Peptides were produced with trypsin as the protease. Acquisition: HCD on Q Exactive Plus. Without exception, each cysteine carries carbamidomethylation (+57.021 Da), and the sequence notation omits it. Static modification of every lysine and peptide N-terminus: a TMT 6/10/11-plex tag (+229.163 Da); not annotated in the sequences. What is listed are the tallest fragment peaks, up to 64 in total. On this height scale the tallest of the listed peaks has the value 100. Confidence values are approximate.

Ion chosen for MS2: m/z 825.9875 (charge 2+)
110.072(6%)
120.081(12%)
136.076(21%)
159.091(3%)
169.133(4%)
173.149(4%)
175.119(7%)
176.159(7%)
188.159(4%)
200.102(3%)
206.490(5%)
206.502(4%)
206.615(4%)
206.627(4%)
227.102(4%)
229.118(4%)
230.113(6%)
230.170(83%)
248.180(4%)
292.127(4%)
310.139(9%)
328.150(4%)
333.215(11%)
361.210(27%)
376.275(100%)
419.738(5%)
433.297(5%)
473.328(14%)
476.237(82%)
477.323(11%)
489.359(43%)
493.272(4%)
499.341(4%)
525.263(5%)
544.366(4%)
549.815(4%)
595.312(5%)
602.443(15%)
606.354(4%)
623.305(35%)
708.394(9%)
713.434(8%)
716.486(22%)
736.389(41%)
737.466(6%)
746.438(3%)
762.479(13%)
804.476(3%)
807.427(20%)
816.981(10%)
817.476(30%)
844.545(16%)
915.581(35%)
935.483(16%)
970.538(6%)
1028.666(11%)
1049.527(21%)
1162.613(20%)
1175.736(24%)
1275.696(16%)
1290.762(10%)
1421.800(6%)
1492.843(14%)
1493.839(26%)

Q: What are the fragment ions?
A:
120.081  imm(F)
200.102  int AQ
230.170  whole tag
333.215  a1
361.210  b1
376.275  y1
476.237  b2
489.359  y2
595.312  a3
602.443  y3
623.305  b3
708.394  a4
716.486  y4
736.389  b4
807.427  b5
816.981  parent-H2O++
817.476  parent-NH3++
844.545  y5
915.581  y6
935.483  b6
1028.666  y7
1049.527  b7
1162.613  b8
1175.736  y8
1275.696  b9
1290.762  y9

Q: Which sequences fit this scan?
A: MDFIAQNIIK
Estimated confidence: almost certain, 99%

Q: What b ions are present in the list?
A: b1, b2, b3, b4, b5, b6, b7, b8 and b9.